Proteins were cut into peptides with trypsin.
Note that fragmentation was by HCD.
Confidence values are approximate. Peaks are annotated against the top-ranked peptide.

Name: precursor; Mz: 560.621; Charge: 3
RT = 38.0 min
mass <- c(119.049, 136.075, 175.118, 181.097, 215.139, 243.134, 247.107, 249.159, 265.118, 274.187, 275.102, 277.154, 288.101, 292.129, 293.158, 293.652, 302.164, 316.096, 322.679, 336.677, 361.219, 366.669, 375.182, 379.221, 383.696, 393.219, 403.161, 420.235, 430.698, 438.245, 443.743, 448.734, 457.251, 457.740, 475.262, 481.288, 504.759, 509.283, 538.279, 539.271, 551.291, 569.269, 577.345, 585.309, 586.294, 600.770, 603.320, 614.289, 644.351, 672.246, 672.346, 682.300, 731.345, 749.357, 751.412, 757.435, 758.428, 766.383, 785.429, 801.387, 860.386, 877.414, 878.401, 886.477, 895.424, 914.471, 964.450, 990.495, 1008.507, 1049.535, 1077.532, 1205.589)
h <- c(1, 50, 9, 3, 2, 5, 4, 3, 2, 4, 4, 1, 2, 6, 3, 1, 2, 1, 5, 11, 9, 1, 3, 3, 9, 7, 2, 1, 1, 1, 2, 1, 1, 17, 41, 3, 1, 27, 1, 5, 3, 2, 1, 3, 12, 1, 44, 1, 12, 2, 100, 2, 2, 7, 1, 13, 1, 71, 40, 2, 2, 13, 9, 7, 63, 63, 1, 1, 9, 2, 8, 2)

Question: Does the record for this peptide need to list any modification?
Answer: No modifications to list.

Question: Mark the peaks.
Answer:
ion	m/z
y1	175.118
y2	274.187
y3	361.219
y4	475.262
y5	603.320
y5^2	302.164
y6	766.383
y6^2	383.696
y7	895.424
y8	1008.507
y8^2	504.759
y9^2	586.294
b4	438.245
b5	509.283
b6	672.346
b6^2	336.677
b7	785.429
b7^2	393.219
b8	914.471
b8^2	457.740
b9	1077.532
b9^2	539.271
b10	1205.589
y4-18	457.251
y5-18	585.309
y5-18^2	293.158
y5-17^2	293.652
y6-17	749.357
y6-17^2	375.182
y7-18	877.414
y7-17	878.401
y8-18	990.495
b4-18	420.235
b8-18^2	448.734
a5	481.288
a6	644.351
a7	757.435
a8	886.477
a9	1049.535
IE-28 internal	215.139
IE internal	243.134
YI-28 internal	249.159
YI internal	277.154
YQ internal	292.129
Y immonium	136.075

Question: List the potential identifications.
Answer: RPPSAYIEYQNSVR
Confidence: 0.99